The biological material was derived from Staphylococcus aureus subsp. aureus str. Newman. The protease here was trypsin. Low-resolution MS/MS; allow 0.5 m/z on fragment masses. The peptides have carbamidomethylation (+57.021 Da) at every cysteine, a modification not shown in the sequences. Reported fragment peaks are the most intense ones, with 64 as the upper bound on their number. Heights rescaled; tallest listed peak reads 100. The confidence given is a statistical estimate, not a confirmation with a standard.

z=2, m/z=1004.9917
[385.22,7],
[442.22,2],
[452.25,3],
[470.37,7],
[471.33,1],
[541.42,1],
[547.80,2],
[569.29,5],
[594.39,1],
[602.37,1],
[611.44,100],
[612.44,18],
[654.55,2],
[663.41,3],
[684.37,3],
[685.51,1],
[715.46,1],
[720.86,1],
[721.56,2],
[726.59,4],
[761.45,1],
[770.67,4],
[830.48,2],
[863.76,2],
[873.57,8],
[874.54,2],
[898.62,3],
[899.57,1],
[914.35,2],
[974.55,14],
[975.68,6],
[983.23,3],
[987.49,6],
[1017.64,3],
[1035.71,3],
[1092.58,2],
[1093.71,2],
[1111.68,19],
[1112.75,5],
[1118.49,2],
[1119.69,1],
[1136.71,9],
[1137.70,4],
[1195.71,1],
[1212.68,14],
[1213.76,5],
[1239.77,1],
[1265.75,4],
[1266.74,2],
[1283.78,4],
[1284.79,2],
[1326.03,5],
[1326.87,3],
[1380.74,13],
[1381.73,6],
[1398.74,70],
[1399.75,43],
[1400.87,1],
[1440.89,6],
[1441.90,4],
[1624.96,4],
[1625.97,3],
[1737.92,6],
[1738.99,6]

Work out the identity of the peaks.
- y_3, 385.22
- y_5, 611.44
- y_6, 726.59
- y_7, 873.57
- y_8, 974.55
- y_9, 1111.68
- y_10, 1212.68
- y_11 2+, 663.41
- y_12, 1440.89
- y_13 2+, 770.67
- y_15 2+, 914.35
- b_4, 470.37
- b_5, 569.29
- b_6, 684.37
- b_8, 898.62
- b_9, 1035.71
- b_10, 1136.71
- b_11, 1283.78
- b_12, 1398.74
- b_14, 1624.96
- b_15, 1737.92
- b_4-H2O, 452.25
- b_9-H2O, 1017.64
- b_11-H2O, 1265.75
- b_12-H2O, 1380.74
- b_4 isotope, 471.33
- y_5 isotope, 612.44
- b_6 isotope, 685.51
- y_7 isotope, 874.54
- b_8 isotope, 899.57
- y_8 isotope, 975.68
- y_9 isotope, 1112.75
- b_10 isotope, 1137.70
- y_10 isotope, 1213.76
- b_11 isotope, 1284.79
- b_12 isotope, 1399.75
- y_12 isotope, 1441.90
- b_14 isotope, 1625.97
- b_15 isotope, 1738.99

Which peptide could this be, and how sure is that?
[Gln->pyro-Glu]-QATWVDLTHTFDPEIPR
Estimated confidence: 99%

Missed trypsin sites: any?
Zero.

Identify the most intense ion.
m/z 611.44 is y_5: the last 5 residues (PEIPR), charge 1+.

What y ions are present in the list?
y3, y5, y6, y7, y8, y9, y10, y11, y12, y13 and y15.